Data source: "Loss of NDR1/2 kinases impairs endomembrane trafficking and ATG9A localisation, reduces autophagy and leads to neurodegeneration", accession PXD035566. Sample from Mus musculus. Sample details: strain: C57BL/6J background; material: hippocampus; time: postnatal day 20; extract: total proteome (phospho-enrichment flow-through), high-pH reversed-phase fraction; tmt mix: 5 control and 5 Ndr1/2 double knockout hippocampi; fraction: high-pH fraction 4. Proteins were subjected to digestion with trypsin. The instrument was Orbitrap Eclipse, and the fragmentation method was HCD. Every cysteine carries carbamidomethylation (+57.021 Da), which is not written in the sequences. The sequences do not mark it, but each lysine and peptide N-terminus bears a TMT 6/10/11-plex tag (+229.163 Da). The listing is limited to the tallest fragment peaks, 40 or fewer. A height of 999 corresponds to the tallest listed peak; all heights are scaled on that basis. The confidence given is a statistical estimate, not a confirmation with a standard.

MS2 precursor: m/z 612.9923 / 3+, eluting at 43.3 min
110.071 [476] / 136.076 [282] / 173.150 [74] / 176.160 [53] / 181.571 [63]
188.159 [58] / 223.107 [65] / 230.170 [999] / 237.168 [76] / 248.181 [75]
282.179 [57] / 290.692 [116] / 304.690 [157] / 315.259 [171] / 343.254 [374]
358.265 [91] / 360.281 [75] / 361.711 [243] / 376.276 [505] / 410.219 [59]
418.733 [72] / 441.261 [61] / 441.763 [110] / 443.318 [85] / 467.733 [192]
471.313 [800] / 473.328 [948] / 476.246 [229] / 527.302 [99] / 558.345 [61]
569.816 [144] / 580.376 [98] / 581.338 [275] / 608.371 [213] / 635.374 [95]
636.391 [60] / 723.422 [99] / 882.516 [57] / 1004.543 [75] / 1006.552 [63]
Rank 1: IQHNNDYSYPK [99%]
Formula: C77[13C]8H127N19[15N]2O24
Calculated monoisotopic mass: 1835.9572 Da
Backbone bonds with an ion: 10 of 10
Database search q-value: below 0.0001
Source protein: Trafficking protein particle complex 8 (Trappc8, A0A286YCX6)
Location: 173-183
Taxon: Mus musculus
Peak annotations:
- y1, 376.276
- y2, 473.328
- y2²⁺, 237.168
- y3, 636.391
- y4, 723.422
- b1, 343.254
- b2, 471.313
- b3, 608.371
- b3²⁺, 304.690
- b4²⁺, 361.711
- b5²⁺, 418.733
- b6²⁺, 476.246
- y1-H2O, 358.265
- b5-NH3²⁺, 410.219
- b6-NH3²⁺, 467.733
- a1, 315.259
- a2, 443.318
- a3, 580.376
- imm(H), 110.071
- imm(Y), 136.076
- cleaved tag, 230.170